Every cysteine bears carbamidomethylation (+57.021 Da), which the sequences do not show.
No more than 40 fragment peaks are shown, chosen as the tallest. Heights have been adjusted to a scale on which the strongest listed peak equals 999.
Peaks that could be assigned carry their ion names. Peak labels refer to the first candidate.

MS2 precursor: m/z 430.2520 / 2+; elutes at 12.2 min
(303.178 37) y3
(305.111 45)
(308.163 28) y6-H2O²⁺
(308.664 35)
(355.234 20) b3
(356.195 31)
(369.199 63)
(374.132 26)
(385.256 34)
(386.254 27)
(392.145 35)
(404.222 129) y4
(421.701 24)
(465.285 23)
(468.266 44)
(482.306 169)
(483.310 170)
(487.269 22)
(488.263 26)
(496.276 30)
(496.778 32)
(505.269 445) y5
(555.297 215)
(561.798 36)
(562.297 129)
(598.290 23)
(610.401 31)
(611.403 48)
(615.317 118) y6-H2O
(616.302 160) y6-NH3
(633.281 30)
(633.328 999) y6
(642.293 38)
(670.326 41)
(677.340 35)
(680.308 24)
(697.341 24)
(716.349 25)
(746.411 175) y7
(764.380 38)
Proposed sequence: IIQTTAGR, 99%
Formula: C36H66N12O12 | Calculated monoisotopic mass: 858.4923 Da | Error: -3.3 ppm | Share of listed intensity explained: 57% | Bond coverage: 5 of 7 | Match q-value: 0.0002

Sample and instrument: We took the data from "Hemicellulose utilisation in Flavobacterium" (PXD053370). Sample origin: Flavobacterium sp. F52. Experimental condition: material: whole cells; medium: minimal A medium with glucose. Proteins were digested with trypsin. Instrument used: Orbitrap Fusion.